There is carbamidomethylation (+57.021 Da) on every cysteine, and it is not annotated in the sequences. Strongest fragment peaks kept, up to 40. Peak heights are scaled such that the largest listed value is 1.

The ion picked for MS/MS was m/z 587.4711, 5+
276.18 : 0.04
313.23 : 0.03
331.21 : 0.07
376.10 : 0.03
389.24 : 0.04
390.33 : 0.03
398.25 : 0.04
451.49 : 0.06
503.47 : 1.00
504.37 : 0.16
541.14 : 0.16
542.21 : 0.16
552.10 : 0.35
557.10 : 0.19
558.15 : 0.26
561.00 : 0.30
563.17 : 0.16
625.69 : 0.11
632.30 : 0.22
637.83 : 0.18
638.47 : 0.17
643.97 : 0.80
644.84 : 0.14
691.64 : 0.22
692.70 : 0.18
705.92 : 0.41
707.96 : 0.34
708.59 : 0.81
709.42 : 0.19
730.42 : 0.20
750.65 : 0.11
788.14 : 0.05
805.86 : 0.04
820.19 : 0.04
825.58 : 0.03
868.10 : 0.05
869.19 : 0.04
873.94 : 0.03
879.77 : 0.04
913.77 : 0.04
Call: NGNM[+15.9949]NHKPQYPHSYEDFKGDVQPSK - 0.90
Formula: C127H185N37O42S
Share of listed intensity explained: 41%
Cleavages seen: 7 of 24
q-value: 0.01
Measured neutral mass: 2932.319 Da
Stretches of unproven order: N1-K7, P8-H12, S13-E15, F17-K18, G19-D20, V21-Q22, P23-K25
Ions assigned: 503.47 -> y9^2, 643.97 -> b16^3, 707.96 -> y18^3, 561.00 -> y10^2, 558.15 -> y5, 730.42 -> y7, 750.65 -> y13^2, 331.21 -> y3, 313.23 -> y3-H2O

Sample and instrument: The sample comes from Arabidopsis thaliana. The protease here was trypsin. The instrument was LTQ Orbitrap Velos. Fragment m/z values are accurate only to about 0.5.